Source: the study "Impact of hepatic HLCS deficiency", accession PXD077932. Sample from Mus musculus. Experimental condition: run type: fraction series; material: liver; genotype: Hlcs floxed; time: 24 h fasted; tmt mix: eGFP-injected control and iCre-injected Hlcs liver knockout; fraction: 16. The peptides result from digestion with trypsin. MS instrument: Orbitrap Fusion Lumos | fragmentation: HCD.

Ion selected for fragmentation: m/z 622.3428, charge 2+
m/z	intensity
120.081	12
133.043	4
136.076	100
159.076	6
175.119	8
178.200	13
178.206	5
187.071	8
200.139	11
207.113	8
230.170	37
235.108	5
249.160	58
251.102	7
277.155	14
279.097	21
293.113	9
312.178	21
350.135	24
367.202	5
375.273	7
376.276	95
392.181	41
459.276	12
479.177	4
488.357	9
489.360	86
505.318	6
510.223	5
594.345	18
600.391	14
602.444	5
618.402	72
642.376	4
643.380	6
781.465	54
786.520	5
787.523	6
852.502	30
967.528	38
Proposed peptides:
1) LYDAYELK[+229.1629]: 0.99
Formula: C56[13C]4H91N10[15N]O17
Theoretical neutral mass: 1242.6699 Da
Error: +0.9 ppm
Explained intensity: 82%
Bond coverage: 6 of 7
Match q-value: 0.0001
Protein: Annexin A5 (Anxa5, P48036)
Position in protein: 88-95
Observed mass: 1242.671 Da
Ion assignments:
Y immonium 136.076
y1+ 376.276
y2+ 489.360
y3+ 618.402
a2+ 249.160
y4+ 781.465
b3+ 392.181
y6+ 967.528
cleaved tag 230.170
y5+ 852.502
internal YDA 350.135
internal YD 279.097
b2+ 277.155
y3-H2O+ 600.391
internal YE 293.113
internal AY-CO 207.113
internal DA 187.071
internal YD-CO 251.102
internal DA-CO 159.076
internal AY 235.108
internal DAYE 479.177